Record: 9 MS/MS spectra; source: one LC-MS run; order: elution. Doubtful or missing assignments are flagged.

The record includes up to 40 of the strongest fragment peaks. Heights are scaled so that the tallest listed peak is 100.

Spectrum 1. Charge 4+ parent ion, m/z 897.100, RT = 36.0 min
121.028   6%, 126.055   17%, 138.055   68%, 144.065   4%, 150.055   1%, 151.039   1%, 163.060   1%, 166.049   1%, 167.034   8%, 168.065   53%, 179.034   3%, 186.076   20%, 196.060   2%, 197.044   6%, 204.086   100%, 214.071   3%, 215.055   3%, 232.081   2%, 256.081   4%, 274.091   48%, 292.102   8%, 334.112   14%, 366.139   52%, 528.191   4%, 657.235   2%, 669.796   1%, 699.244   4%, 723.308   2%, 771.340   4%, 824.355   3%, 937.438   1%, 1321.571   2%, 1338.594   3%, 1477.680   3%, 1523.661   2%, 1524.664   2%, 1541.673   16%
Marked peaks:
y6	723.308
y7 +T	824.355
y8 +I	937.438
HexNAc fragment oxonium	138.055
HexNAc fragment oxonium	144.065
HexNAc-2H2O oxonium	168.065
HexNAc-H2O oxonium	186.076
HexNAc oxonium	204.086
NeuAc-H2O oxonium	274.091
NeuAc oxonium	292.102
HexHexNAc oxonium	366.139
Hex2HexNAc oxonium	528.191
HexHexNAcNeuAc oxonium	657.235
Y0 2+	669.796
Y1 2+	771.340
Y0	1338.594
Y1	1541.673
Best hit: EN[Glycan:HexNAc5Hex4NeuAc2]GTITTNEM[Oxidation]GR selected as M+1 [0.90]
Measured neutral mass: 3584.371 Da (M+1 peak)

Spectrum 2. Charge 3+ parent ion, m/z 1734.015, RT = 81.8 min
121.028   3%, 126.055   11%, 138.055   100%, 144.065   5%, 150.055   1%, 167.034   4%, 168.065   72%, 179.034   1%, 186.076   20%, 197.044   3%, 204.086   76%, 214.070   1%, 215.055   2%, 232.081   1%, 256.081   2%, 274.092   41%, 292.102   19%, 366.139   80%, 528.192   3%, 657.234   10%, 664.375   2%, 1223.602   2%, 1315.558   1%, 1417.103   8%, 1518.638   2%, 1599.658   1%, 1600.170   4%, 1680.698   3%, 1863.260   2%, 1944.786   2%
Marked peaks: none
Best hit: none found
Measured neutral mass: 5199.023 Da

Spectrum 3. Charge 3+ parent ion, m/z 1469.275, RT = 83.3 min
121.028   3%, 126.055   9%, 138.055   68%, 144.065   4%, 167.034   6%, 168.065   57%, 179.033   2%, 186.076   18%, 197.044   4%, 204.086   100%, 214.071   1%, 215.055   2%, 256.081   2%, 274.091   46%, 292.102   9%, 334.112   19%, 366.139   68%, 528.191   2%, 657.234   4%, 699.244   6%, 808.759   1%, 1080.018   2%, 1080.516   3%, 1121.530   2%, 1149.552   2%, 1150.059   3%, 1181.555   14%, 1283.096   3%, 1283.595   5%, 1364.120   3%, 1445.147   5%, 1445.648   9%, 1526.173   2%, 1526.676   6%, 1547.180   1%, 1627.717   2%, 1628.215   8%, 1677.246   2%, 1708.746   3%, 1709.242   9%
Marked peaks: none
Best hit: no reliable match
Measured neutral mass: 4404.803 Da

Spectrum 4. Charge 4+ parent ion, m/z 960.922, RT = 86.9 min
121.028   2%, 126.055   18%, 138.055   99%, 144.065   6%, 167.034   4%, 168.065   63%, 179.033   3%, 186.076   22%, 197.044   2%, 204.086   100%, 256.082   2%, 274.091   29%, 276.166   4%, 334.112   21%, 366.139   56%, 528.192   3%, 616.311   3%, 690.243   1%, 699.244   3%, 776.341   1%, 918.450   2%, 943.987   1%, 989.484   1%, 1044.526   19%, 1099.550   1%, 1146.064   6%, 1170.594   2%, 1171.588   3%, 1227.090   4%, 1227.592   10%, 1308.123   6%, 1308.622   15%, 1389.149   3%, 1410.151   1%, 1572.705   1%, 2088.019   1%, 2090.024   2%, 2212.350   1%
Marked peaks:
y2 +TR	276.166
b5	616.311
b6 +C[Carbamidomethyl]	776.341
b10	1170.594
HexNAc fragment oxonium	138.055
HexNAc fragment oxonium	144.065
HexNAc-2H2O oxonium	168.065
HexNAc-H2O oxonium	186.076
HexNAc oxonium	204.086
HexHexNAc oxonium	366.139
Hex2HexNAc oxonium	528.192
Y1 2+	1044.526
Y2 2+	1146.064
Y3 2+	1227.090
Y4 2+	1308.123
Y5 2+	1389.149
b10 M+1	1171.588
Y3 2+ M+1	1227.592
Y4 2+ M+1	1308.622
Best hit: KVC[Carbamidomethyl]LDC[Carbamidomethyl]PLLAPLNDTR plus an N-glycan near 1956 Da; its composition is open [0.90]
Measured neutral mass: 3839.659 Da

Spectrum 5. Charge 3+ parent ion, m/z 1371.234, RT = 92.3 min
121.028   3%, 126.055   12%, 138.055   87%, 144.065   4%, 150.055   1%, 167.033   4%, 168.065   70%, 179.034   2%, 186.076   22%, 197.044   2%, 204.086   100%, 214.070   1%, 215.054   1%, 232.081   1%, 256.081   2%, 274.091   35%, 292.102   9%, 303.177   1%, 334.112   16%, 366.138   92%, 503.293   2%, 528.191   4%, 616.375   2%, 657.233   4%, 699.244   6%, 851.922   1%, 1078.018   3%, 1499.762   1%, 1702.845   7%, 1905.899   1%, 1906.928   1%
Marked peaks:
y2 +QR	303.177
y4 +TV	503.293
y5 +L	616.375
HexNAc fragment oxonium	138.055
HexNAc fragment oxonium	144.065
HexNAc-2H2O oxonium	168.065
HexNAc-H2O oxonium	186.076
HexNAc oxonium	204.086
NeuAc-H2O oxonium	274.091
NeuAc oxonium	292.102
HexHexNAc oxonium	366.138
Hex2HexNAc oxonium	528.191
HexHexNAcNeuAc oxonium	657.233
Y1 2+	851.922
Y0	1499.762
Y1	1702.845
Y2	1905.899
Best hit: C[Carbamidomethyl]VYN[Glycan:HexNAc6Hex5NeuAc2]FSILTVQR selected as M+1 [0.90]
Measured neutral mass: 4110.680 Da (M+1 peak)

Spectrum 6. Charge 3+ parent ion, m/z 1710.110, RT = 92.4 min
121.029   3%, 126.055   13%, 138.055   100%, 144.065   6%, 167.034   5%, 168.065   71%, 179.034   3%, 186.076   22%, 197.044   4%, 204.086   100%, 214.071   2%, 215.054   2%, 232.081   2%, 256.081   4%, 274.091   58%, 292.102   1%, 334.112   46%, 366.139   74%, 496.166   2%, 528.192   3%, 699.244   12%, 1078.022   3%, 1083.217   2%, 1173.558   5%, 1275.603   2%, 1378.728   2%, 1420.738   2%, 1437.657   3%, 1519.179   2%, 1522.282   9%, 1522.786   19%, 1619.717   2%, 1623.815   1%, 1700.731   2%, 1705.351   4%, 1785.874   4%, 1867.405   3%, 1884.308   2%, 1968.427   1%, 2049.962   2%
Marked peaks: none
Best hit: unknown
Measured neutral mass: 5127.308 Da

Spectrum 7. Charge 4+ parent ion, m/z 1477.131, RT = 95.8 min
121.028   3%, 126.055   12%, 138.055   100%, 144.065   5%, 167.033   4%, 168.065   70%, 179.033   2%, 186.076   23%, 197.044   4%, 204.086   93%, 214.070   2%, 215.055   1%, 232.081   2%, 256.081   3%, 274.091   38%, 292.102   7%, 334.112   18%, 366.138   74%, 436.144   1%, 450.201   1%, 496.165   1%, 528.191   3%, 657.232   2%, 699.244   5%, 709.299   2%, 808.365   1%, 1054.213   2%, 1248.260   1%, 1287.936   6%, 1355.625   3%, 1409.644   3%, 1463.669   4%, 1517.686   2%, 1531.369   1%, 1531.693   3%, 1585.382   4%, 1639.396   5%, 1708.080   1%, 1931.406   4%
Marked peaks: none
Best hit: none found
Measured neutral mass: 5904.495 Da

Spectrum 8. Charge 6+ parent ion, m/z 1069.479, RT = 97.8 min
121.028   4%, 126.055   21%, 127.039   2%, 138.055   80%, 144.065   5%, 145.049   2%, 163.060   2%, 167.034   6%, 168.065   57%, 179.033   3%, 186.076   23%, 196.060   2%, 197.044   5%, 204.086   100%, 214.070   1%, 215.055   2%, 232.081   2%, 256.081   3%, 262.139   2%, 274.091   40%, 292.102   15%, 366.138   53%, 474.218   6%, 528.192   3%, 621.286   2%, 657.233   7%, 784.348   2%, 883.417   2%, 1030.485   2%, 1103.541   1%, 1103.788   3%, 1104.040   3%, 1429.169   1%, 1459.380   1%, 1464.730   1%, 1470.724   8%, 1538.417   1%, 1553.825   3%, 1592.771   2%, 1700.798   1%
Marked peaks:
y2 +DK	262.139
y4 +PD	474.218
y5 +F	621.286
y6 +Y	784.348
y7 +V	883.417
y8 +F	1030.485
y13	1553.825
HexNAc fragment oxonium	138.055
HexNAc fragment oxonium	144.065
HexNAc-2H2O oxonium	168.065
HexNAc-H2O oxonium	186.076
HexNAc oxonium	204.086
NeuAc-H2O oxonium	274.091
NeuAc oxonium	292.102
HexHexNAc oxonium	366.138
Hex2HexNAc oxonium	528.192
HexHexNAcNeuAc oxonium	657.233
Y1 3+	1470.724
Y2 3+	1538.417
Best hit: EN[Glycan:HexNAc4Hex5NeuAc2]GTITTNEMGREHIGHVWFTKDPSIILFVYFPDDK [0.90]
Measured neutral mass: 6410.830 Da

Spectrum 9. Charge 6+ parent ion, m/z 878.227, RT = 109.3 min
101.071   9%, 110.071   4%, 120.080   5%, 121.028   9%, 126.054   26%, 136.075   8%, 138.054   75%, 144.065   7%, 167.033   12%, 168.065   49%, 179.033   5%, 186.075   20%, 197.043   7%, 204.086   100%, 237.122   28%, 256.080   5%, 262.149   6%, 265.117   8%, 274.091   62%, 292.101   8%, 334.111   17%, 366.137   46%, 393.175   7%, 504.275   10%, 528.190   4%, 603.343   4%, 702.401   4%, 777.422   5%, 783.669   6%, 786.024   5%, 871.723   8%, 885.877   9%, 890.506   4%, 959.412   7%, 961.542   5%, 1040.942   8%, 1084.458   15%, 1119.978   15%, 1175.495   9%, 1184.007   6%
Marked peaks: none
Best hit: unknown
Measured neutral mass: 5263.318 Da

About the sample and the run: organism=Equus caballus. The study compares the protein composition and the site-specific N-glycosylation of four commercial pregnant mare serum gonadotropin (equine chorionic gonadotropin) products by proteomics. Each product is one run, analysed for protein identification and glycopeptides. Proteins were cut into peptides with trypsin. Instrument of acquisition: Q Exactive.